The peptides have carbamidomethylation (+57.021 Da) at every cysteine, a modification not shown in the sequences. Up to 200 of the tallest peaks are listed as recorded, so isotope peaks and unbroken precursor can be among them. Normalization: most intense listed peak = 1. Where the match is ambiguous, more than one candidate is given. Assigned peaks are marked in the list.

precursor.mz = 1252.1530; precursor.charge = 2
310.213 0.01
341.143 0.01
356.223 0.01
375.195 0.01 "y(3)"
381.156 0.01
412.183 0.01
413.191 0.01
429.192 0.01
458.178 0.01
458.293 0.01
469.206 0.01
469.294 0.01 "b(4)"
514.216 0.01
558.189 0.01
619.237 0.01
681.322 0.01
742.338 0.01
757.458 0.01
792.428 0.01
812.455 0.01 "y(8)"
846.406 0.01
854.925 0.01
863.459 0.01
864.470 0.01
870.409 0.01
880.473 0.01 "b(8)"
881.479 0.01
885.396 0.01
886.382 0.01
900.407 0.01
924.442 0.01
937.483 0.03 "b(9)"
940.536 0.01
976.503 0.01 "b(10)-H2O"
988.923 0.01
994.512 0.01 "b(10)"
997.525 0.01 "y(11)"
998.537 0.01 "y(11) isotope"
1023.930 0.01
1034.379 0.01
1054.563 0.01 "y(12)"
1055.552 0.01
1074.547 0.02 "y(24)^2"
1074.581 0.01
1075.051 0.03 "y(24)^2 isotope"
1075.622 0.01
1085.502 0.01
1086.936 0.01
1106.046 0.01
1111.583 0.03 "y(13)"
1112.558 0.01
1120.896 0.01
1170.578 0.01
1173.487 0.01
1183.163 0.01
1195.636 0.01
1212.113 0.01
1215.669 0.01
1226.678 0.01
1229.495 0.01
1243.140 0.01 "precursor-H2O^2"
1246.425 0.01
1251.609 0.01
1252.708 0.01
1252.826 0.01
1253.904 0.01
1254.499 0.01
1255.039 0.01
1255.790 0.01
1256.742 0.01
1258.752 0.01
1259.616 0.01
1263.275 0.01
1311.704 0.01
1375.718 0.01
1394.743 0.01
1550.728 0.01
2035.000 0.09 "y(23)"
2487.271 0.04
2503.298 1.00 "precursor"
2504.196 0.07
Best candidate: ELLLPQDAGGPTSLGGGGAGGPLLAER, probability 60%; something else, probability 40%

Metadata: The specimen is from Bos taurus. Experimental condition: strain: Holstein (donor dams); material: pooled embryos; setting: developed in vivo; time: blastocyst. The protease used was trypsin. Mass spectrometer: timsTOF Pro.